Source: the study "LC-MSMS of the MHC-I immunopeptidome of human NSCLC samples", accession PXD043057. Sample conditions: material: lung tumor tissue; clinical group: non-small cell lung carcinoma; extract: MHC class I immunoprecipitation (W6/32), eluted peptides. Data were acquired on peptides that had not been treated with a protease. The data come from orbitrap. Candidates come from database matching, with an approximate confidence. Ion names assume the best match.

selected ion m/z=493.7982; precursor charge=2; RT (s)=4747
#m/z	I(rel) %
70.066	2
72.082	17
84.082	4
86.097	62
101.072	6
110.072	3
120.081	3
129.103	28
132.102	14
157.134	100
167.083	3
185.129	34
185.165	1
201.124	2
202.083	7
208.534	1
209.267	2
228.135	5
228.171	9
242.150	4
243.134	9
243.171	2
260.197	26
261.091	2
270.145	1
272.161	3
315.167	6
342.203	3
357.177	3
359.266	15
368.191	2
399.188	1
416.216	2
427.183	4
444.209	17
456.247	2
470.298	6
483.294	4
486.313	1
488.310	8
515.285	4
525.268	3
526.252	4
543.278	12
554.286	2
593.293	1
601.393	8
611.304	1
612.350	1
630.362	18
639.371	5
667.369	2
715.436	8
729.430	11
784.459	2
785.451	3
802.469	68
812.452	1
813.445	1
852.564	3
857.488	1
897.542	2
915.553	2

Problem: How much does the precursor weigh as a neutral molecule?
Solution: Using (m/z − 1.00728) × 2, the mass is 985.582 Da.

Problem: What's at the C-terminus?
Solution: Leucine or isoleucine [L/I].

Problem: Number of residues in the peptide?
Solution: A total of 9 residues.

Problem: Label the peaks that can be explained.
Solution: V immonium = 72.082 | K-NH3 immonium = 84.082 | L/I immonium = 86.097 | y1 = 132.102 | a2 = 157.134 | b2 = 185.129 | int(LS) = 201.124 | int(SN) = 202.083 | int(NL) = 228.135 | int(VK) = 228.171 | int(LE) = 243.134 | y2-NH3 = 243.171 | y2 = 260.197 | b3 = 272.161 | int(LSN) = 315.167 | int(LEV) = 342.203 | int(NLE) = 357.177 | y3 = 359.266 | b4-H2O = 368.191 | int(SNLE) = 444.209 | int(NLEV) = 456.247 | y4-H2O = 470.298 | y4 = 488.310 | y5 = 601.393 | b6-NH3 = 611.304 | y6 = 715.436 | y7-H2O = 784.459 | y7 = 802.469 | y8-H2O = 897.542 | y8 = 915.553

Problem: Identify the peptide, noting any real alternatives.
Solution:
  ALSNLEVKL [near certain]
Likely co-fragmented peptide: KPASVFVQL (2+, m/z 494.80): b5 = 483.294 | b6 = 630.362 | b7 = 729.430 | b8 = 857.488